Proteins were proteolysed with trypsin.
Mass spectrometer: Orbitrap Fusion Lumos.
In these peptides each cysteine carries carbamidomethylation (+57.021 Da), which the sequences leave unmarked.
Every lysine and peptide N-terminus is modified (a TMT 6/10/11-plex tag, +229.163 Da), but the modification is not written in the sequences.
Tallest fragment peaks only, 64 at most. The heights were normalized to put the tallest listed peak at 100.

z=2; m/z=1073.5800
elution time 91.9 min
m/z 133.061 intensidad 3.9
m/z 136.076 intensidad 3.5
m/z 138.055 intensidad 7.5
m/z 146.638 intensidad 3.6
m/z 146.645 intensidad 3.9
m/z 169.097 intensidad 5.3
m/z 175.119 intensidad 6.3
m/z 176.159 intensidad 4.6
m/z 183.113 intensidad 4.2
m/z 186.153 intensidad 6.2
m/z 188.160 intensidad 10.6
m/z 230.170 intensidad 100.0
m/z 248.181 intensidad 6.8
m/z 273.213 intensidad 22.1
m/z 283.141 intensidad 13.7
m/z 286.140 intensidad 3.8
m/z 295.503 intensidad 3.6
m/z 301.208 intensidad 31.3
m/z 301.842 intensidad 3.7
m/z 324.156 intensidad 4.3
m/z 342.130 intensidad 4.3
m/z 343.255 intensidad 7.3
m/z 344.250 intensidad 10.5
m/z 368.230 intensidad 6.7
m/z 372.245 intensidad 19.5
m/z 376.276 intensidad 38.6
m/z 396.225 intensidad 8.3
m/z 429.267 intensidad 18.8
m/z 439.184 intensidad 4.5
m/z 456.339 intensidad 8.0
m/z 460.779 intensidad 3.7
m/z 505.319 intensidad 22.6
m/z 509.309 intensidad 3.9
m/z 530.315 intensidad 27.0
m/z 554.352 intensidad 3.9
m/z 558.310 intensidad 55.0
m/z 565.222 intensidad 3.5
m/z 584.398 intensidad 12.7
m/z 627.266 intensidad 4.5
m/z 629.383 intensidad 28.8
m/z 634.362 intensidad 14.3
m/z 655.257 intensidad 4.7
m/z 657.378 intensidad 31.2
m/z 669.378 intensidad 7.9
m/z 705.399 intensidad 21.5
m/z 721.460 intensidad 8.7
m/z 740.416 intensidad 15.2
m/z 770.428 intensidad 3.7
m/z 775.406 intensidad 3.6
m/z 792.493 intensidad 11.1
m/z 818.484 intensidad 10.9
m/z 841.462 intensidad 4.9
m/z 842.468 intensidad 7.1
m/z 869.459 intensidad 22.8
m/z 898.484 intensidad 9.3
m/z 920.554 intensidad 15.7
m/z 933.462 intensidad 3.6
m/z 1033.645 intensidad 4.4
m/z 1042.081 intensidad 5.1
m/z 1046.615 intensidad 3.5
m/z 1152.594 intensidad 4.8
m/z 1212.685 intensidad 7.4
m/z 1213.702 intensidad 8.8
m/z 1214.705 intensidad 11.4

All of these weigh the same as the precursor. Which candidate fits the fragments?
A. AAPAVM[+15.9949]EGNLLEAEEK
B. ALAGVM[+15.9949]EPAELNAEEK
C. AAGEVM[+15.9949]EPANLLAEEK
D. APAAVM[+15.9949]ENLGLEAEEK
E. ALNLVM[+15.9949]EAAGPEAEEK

Answer: C

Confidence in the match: 0.99
Explained peaks:
ion	m/z
cleaved tag	230.170
a1	273.213
int. PAN	283.141
int. GEV	286.140
b1	301.208
a2	344.250
b2	372.245
y1	376.276
int. PANL	396.225
b3	429.267
y2	505.319
int. PANLL	509.309
a4	530.315
b4	558.310
a5	629.383
y3	634.362
b5	657.378
y4	705.399
b6-64	740.416
y5	818.484
b7-64	869.459
b7	933.462
y9	1213.702
y9 13C	1214.705